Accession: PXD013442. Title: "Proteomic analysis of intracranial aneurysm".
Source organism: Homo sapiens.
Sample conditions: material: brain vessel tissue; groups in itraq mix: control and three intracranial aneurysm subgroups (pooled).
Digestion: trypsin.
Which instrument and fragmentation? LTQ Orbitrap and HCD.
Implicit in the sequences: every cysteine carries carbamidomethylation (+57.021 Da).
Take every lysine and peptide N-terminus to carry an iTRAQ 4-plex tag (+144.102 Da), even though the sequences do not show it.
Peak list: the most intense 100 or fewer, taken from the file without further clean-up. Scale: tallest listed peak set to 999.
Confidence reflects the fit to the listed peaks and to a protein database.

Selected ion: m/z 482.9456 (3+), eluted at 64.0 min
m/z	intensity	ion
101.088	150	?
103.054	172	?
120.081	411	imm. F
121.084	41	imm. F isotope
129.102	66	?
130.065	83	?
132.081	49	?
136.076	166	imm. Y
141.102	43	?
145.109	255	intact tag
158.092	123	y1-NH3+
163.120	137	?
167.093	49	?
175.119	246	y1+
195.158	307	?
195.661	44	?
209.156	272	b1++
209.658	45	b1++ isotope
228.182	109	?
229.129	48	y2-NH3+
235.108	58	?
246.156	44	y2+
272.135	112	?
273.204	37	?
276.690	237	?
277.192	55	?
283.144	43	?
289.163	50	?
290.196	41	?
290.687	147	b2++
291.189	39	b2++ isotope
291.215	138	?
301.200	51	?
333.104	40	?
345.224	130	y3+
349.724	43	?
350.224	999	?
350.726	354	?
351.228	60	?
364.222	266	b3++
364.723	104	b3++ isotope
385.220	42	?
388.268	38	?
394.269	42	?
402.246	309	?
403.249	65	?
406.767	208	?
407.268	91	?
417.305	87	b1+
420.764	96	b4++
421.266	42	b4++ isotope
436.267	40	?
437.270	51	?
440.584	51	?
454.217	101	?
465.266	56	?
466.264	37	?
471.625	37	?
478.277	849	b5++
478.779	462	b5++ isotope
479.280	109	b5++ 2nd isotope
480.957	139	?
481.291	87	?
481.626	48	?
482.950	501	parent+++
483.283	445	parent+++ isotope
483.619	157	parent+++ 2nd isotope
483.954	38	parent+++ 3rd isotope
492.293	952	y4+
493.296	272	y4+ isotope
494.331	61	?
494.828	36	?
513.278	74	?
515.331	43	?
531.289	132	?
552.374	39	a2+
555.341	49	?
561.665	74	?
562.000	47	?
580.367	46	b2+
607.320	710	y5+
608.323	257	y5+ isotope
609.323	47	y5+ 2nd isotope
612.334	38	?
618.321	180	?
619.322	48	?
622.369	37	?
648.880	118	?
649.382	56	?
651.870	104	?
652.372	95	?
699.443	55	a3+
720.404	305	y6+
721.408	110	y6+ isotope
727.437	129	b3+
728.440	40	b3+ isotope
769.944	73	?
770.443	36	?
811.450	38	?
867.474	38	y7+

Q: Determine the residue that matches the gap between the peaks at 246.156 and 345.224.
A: The separation is 99.068, consistent with valine (V) at residue mass 99.068.

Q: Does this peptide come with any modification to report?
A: No modifications to list.

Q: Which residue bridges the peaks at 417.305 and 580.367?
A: The match is tyrosine (Y): gap 163.062, residue mass 163.063.

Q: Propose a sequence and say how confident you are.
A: KYFIDFVAR, probability 99%

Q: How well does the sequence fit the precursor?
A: m/z (calc) = 482.9498; error = -8.6 ppm.